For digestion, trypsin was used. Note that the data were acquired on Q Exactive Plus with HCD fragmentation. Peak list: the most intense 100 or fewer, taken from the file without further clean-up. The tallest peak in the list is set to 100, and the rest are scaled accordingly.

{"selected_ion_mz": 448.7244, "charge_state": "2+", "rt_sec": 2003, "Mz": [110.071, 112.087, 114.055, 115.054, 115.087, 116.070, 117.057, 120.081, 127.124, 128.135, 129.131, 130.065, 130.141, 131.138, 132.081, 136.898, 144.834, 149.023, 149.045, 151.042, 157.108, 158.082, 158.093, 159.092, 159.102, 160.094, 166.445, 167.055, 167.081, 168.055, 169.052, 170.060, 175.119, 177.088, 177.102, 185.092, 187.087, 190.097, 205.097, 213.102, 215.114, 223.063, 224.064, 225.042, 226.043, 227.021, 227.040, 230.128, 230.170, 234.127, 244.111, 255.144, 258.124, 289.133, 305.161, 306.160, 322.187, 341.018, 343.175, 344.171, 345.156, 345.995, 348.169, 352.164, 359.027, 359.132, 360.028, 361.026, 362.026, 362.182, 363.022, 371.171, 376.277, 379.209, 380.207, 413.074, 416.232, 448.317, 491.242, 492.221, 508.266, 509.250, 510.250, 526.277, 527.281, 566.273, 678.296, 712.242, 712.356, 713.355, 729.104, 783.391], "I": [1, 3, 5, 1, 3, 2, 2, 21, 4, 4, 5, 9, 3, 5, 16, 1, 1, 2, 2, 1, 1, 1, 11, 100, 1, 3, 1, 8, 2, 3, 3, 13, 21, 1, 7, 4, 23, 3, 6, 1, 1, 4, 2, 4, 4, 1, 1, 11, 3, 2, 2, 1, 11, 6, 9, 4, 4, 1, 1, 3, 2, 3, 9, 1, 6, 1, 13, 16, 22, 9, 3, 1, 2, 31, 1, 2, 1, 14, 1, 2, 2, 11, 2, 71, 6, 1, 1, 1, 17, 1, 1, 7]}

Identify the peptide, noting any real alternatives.
[Acetyl]-AAWFGFR
Assignment confidence: 0.99

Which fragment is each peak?
Imm-W 159.092, y4 526.277, y3 379.209, y1 175.119, Imm-F 120.081, y5 712.356, internal AW 258.124, internal AW-CO 230.128, y1-NH3 158.093, y4-NH3 509.250, y2-NH3 305.161, y3-NH3 362.182, y5-NH3++ 348.169, internal FG-CO 177.102, y6 783.391, internal FG 205.097, y4 13C 527.281, reporter 131.138, b1 114.055, reporter 129.131, y2 322.187, reporter 127.124, b2 185.092, reporter 128.135, reporter 130.141, Imm-R-NH3 112.087, Imm-W 13C 160.094, y4-NH3 13C 510.250, b2-H2O 167.081, y4-H2O 508.266, internal FGF 352.164, b3 371.171, a3 343.175, y1-H2O 157.108, y5 13C 713.355

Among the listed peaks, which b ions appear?
b1, b2 and b3.

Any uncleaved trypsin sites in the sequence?
Count: 0.

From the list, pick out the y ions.
y1, y2, y3, y4, y5 and y6.

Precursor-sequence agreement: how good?
Calculated m/z 448.7243 implies an error of +0.2 ppm.